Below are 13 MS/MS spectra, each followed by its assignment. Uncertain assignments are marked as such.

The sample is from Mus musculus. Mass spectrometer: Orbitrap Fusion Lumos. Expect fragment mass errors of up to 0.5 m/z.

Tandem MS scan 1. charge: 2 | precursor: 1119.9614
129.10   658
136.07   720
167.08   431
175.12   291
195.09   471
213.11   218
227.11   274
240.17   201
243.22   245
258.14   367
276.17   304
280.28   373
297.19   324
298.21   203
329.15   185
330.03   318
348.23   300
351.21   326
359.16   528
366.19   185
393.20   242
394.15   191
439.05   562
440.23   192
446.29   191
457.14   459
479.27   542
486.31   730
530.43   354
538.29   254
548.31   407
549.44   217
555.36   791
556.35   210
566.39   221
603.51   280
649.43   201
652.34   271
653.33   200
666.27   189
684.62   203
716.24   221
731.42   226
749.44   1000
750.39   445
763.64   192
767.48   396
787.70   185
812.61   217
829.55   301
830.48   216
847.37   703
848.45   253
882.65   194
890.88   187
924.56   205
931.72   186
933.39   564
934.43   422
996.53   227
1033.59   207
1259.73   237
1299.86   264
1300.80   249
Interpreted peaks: 276.17 (y2 +EK); 486.31 (y4 +PI); 767.48 (y7 +PPS); 129.10 (y1-H2O); 652.34 (y6-H2O); 882.65 (y16-H3PO4++); 280.28 (b3-H3PO4); 351.21 (b4-H3PO4); 479.27 (b5-H3PO4); 566.39 (b6-H3PO4); 933.39 (b17-H3PO4++ or y9-H3PO4)
Top candidate: LS(ph)PAKSPS(ph)LS(ph)PS(ph)PPSPIEK [15%]; else LS(ph)PAKSPSLS(ph)PS(ph)PPS(ph)PIEK [15%]; else LSPAKS(ph)PSLS(ph)PS(ph)PPS(ph)PIEK [15%]; else LS(ph)PAKSPS(ph)LS(ph)PSPPS(ph)PIEK [10%]
Positional isomers that this scan does not fully resolve.
Observed mass: 2237.908 Da

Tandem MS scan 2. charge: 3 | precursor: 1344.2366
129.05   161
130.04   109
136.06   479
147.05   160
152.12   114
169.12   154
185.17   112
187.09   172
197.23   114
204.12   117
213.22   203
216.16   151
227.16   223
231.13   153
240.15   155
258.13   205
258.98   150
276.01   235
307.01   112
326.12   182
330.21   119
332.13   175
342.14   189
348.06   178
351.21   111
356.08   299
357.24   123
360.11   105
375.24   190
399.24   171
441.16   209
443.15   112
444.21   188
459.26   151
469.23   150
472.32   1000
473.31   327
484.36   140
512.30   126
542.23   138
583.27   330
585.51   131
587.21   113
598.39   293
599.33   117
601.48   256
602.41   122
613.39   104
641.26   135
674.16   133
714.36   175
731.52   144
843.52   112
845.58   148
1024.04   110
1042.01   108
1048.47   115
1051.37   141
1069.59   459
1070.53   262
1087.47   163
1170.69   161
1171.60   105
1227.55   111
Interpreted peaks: none
Top candidate: no peptide assigned
Observed mass: 4029.688 Da

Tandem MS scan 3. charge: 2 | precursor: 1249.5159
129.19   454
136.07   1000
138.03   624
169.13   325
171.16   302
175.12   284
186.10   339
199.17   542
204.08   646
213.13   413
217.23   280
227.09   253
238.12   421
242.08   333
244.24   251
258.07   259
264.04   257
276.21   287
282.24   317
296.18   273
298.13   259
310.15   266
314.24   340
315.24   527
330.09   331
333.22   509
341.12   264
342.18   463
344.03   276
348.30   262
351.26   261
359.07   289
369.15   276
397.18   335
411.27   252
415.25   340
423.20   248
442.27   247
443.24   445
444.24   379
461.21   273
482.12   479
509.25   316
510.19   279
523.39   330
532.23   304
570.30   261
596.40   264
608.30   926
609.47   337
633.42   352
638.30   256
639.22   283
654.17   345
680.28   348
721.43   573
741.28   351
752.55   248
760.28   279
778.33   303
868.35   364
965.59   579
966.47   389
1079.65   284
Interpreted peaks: none
Top candidate: no reliable match
Observed mass: 2497.017 Da

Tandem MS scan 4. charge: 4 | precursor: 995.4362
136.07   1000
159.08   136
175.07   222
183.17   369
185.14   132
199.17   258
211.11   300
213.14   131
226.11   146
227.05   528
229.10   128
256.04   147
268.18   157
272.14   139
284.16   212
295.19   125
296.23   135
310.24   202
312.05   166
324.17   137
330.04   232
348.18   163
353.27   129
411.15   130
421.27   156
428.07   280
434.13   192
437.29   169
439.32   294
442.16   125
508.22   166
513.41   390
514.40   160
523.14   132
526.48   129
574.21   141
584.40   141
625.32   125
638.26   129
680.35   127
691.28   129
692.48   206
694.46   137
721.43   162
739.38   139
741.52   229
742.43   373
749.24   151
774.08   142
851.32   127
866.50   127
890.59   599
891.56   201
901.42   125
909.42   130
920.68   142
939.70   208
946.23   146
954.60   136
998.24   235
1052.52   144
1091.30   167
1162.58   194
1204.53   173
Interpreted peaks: none
Top candidate: none found
Observed mass: 3977.716 Da

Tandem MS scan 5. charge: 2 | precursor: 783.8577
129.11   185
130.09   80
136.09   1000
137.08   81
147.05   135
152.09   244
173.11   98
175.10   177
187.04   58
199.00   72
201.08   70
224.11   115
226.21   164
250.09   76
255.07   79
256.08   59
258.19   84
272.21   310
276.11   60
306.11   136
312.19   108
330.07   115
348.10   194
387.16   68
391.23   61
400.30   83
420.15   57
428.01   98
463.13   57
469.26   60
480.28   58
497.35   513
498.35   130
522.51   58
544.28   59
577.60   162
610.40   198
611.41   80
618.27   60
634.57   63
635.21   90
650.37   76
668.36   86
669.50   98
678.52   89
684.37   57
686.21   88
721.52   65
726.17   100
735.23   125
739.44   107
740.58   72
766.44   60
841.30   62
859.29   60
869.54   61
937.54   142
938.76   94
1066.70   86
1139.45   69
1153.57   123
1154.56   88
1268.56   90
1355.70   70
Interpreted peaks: 175.10 (y1 +R); 272.21 (y2 +P); 400.30 (y3 +K); 497.35 (y4 +P); 610.40 (y5 +L); 739.44 (y6 +E); 201.08 (b2 +IS); 255.07 (y2-NH3); 480.28 (y4-NH3); 721.52 (y6-H2O); 937.54 (y8-H3PO4); 469.26 (y8-H3PO4++); 1066.70 (y9-H3PO4); 1153.57 (y10-H3PO4); 1268.56 (y11-H3PO4); 1355.70 (y12-H3PO4); 678.52 (y12-H3PO4++); 859.29 (b8-H3PO4); 173.11 (a2); 1139.45 (a10); 498.35 (y4 isotope); 611.41 (y5 isotope); 1154.56 (y10-H3PO4 isotope)
Top candidate: ISDSES(ph)EELPKPR [95%]
Monoisotopic mass: 1565.6974 Da
Precursor mass error: +2.2 ppm
Matched intensity: 37%
Cleavages seen: 7 of 12
Protein: Protein IWS1 homolog (Iws1, Q8C1D8)
Observed mass: 1565.701 Da

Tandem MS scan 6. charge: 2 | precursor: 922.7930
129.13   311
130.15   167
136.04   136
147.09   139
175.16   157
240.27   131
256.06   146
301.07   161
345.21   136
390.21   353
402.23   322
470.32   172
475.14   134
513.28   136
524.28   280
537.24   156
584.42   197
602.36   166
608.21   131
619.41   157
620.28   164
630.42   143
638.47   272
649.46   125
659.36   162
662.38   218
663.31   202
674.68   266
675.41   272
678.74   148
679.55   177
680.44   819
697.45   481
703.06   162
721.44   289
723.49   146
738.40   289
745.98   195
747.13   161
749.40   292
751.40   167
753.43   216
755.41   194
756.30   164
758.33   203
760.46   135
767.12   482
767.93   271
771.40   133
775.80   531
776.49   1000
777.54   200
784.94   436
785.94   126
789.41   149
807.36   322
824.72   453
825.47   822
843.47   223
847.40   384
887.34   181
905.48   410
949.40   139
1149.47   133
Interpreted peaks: 147.09 (y1 +K); 620.28 (y6); 749.40 (y7 +E); 129.13 (y1-H2O); 345.21 (y3-H2O); 602.36 (y6-H2O); 608.21 (a5)
Top candidate: S(ph)DEGS(ph)RHS(ph)EAEGSEK [35%]; else S(ph)DEGSRHS(ph)EAEGS(ph)EK [30%]; else S(ph)DEGS(ph)RHSEAEGS(ph)EK [20%]
Positional isomers that this scan does not fully resolve.
Protein: RNA polymerase-associated protein LEO1 (Leo1, Q5XJE5)
Observed mass: 1843.571 Da

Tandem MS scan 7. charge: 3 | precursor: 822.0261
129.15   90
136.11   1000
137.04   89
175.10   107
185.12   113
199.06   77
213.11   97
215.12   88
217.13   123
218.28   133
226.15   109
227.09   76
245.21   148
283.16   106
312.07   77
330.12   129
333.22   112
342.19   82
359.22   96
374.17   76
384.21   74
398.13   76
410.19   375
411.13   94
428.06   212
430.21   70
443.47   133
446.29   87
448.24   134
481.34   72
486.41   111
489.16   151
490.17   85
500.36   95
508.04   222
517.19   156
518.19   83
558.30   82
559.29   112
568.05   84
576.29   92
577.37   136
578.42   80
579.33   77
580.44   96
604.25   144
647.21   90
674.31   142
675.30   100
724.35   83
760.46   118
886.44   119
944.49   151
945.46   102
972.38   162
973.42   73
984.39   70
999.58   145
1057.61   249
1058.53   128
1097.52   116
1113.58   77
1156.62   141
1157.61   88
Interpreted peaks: 175.10 (y1 +R); 359.22 (y3 +SP); 446.29 (y4 +S); 517.19 (y5 +A); 760.46 (y7 +NE); 508.04 (b4); 984.39 (b8); 1097.52 (b9 +I); 342.19 (y3-NH3); 944.49 (y9-H3PO4); 1156.62 (y11-H3PO4); 410.19 (b4-H3PO4); 674.31 (b6-H3PO4); 886.44 (b8-H3PO4); 999.58 (b9-H3PO4); 500.36 (b9-H3PO4++ or y5-NH3); 411.13 (b4-H3PO4 isotope); 945.46 (y9-H3PO4 isotope); 1157.61 (y11-H3PO4 isotope)
Top candidate: GRLT(ph)PS(ph)PDIIVLS(ph)DNEASSPR [98%]
Monoisotopic mass: 2463.0485 Da
Precursor mass error: +3.2 ppm
Matched intensity: 31%
Cleavages seen: 8 of 20
Protein: Transcriptional repressor p66-beta (Gatad2b, Q8VHR5)
Observed mass: 2463.056 Da

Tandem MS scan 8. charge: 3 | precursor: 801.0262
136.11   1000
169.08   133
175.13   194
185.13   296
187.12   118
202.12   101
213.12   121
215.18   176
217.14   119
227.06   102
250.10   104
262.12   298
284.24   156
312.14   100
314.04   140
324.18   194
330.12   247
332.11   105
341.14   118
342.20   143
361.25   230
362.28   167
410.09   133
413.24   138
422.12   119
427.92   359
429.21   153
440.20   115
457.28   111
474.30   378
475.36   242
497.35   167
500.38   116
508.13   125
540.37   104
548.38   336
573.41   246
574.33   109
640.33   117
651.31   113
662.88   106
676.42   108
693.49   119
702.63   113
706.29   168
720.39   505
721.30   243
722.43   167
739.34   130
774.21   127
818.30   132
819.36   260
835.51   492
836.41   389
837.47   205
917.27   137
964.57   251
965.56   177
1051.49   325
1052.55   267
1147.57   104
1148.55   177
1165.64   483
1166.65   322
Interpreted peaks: 175.13 (y1 +R); 262.12 (y2 +S); 361.25 (y3 +V); 474.30 (y4 +L); 573.41 (y5 +V); 720.39 (y6 +F); 835.51 (y7 +D); 964.57 (y8 +E); 1051.49 (y9 +S); 1165.64 (y10 +N); 640.33 (y11++ +L); 457.28 (y4-NH3); 1147.57 (y10-H2O); 1148.55 (y10-NH3); 651.31 (b6-H3PO4); 818.30 (b7-H2O); 574.33 (y5 isotope); 721.30 (y6 isotope); 965.56 (y8 isotope); 1052.55 (y9 isotope); 1166.65 (y10 isotope)
Top candidate: IS(ph)VSS(ph)DSVSTLNSEDFVLVSR [35%]; else ISVS(ph)S(ph)DSVSTLNSEDFVLVSR [25%]; else IS(ph)VS(ph)SDSVSTLNSEDFVLVSR [20%]
Positional isomers that this scan does not fully resolve.
Protein: Rab GTPase-activating protein 1 (Rabgap1, A2AWA9)
Observed mass: 2400.057 Da

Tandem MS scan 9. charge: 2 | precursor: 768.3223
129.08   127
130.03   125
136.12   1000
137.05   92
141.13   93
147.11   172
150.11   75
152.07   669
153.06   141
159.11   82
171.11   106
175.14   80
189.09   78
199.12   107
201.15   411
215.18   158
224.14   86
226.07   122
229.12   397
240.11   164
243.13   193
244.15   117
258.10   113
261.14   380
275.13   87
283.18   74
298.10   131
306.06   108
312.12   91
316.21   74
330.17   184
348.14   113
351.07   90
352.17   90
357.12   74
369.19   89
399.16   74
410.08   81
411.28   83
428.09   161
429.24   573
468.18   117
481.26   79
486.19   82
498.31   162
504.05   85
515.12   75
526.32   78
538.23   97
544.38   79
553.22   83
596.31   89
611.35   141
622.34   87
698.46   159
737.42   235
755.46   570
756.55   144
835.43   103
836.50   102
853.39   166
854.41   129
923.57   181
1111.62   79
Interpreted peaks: 147.11 (y1 +K); 275.13 (y3 +GA); 429.24 (y5 +PG); 596.31 (y6 +S(ph)); 853.39 (y9 +GSI); 229.12 (b2 +VE); 316.21 (b3 +S); 129.08 (y1-H2O); 258.10 (y3-NH3); 411.28 (y5-H2O); 498.31 (y6-H3PO4); 611.35 (y7-H3PO4); 698.46 (y8-H3PO4); 755.46 (y9-H3PO4); 835.43 (y9-H2O); 298.10 (b3-H2O); 399.16 (b4-H3PO4); 486.19 (b5-H3PO4); 201.15 (a2); 756.55 (y9-H3PO4 isotope)
Top candidate: VEST(ph)SVGSIS(ph)PGGAK [45%]; else VES(ph)TSVGSIS(ph)PGGAK [30%]; else VESTS(ph)VGSIS(ph)PGGAK [20%]
Positional isomers that this scan does not fully resolve.
Protein: Band 4.1-like protein 3 (Epb41l3, Q9WV92)
Observed mass: 1534.630 Da

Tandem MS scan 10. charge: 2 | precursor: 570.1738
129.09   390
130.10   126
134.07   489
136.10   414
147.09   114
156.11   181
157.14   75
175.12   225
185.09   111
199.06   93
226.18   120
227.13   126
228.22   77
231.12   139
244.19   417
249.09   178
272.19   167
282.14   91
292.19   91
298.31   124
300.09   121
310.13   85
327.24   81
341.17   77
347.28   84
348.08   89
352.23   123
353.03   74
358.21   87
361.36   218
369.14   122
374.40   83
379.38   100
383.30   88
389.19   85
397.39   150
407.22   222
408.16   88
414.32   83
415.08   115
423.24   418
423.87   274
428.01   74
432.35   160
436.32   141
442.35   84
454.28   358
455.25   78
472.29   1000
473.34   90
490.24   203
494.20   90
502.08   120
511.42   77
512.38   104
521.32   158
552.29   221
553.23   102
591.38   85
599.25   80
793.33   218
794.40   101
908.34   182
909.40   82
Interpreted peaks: 134.07 (y1 +D); 249.09 (y2 +D); 292.19 (b2 +KY); 407.22 (b3 +D); 494.20 (b4 +S); 231.12 (y2-H2O); 389.19 (b3-H2O); 793.33 (b7-H3PO4); 397.39 (b7-H3PO4++); 908.34 (b8-H3PO4); 521.32 (parent-H3PO4++); 136.10 (Imm-Y); 794.40 (b7-H3PO4 isotope); 909.40 (b8-H3PO4 isotope)
Top candidate: KYDSDS(ph)DDD [85%]; else KYDS(ph)DSDDD [10%]
Positional isomers that this scan does not fully resolve.
Monoisotopic mass: 1138.3340 Da
Precursor mass error: -0.8 ppm
Matched intensity: 25%
Cleavages seen: 5 of 8
Protein: Thioredoxin domain-containing protein 9 (Txndc9, Q9CQ79)
Observed mass: 1138.333 Da

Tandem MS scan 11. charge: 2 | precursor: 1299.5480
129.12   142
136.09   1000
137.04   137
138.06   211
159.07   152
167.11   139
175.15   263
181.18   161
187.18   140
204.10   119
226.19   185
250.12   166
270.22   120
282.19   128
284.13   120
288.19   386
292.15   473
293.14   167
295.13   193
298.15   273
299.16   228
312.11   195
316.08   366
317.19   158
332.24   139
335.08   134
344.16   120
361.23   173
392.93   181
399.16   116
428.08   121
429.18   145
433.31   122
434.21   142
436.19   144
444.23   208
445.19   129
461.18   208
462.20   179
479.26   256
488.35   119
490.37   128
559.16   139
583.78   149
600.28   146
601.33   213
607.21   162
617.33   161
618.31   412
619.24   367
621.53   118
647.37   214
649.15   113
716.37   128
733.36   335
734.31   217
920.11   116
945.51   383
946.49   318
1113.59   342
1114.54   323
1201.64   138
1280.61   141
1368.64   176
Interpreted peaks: none
Top candidate: no peptide assigned
Observed mass: 2597.081 Da

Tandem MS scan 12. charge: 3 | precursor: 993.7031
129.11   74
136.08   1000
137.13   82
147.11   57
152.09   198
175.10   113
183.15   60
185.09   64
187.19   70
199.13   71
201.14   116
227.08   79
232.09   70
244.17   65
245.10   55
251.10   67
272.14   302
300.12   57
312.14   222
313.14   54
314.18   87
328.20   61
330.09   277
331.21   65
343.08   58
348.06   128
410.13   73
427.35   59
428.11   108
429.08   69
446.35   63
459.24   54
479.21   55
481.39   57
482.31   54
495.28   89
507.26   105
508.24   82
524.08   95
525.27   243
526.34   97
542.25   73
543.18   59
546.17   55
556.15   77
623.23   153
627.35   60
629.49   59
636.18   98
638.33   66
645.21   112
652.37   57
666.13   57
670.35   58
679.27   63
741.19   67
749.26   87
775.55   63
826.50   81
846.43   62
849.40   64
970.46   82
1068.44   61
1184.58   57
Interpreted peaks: none
Top candidate: unknown
Observed mass: 2978.087 Da

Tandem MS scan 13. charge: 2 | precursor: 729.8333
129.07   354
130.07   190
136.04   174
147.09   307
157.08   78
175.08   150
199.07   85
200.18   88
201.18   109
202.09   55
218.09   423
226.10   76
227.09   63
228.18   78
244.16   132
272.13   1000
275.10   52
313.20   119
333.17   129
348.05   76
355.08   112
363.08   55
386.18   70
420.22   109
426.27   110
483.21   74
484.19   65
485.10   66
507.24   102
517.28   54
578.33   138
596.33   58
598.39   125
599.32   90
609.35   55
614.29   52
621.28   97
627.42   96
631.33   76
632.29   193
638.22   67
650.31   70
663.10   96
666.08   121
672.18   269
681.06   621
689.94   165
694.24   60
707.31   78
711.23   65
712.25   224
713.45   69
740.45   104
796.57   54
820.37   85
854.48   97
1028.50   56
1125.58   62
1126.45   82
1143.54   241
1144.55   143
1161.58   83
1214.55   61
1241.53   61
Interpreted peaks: 147.09 (y1 +K); 218.09 (y2 +A); 333.17 (y3 +D); 420.22 (y4 +S); 244.16 (b2 +RS); 638.22 (b5 +S(ph)LN); 1126.45 (b10); 1241.53 (b11 +D); 200.18 (y2-H2O); 201.18 (y2-NH3); 226.10 (b2-H2O); 313.20 (b3-H3PO4); 426.27 (b4-H3PO4); 627.42 (b6-H3PO4); 707.31 (b6-H2O); 740.45 (b7-H3PO4); 820.37 (b7-H2O); 854.48 (b8-H3PO4); 1028.50 (b10-H3PO4); 1143.54 (b11-H3PO4); 1214.55 (b12-H3PO4); 129.07 (a1); 507.24 (y5 or b4-NH3); 621.28 (y6 or b5-NH3); 681.06 (parent-H3PO4++); 1144.55 (b11-H3PO4 isotope)
Top candidate: RSS(ph)LNSINSSDAK [85%]; else RS(ph)SLNSINSSDAK [10%]
Positional isomers that this scan does not fully resolve.
Monoisotopic mass: 1457.6512 Da
Precursor mass error: +0.6 ppm
Matched intensity: 46%
Cleavages seen: 6 of 12
Protein: Dual specificity calcium/calmodulin-dependent 3',5'-cyclic nucleotide phosphodiesterase 1C (Pde1c, Q64338)
Observed mass: 1457.652 Da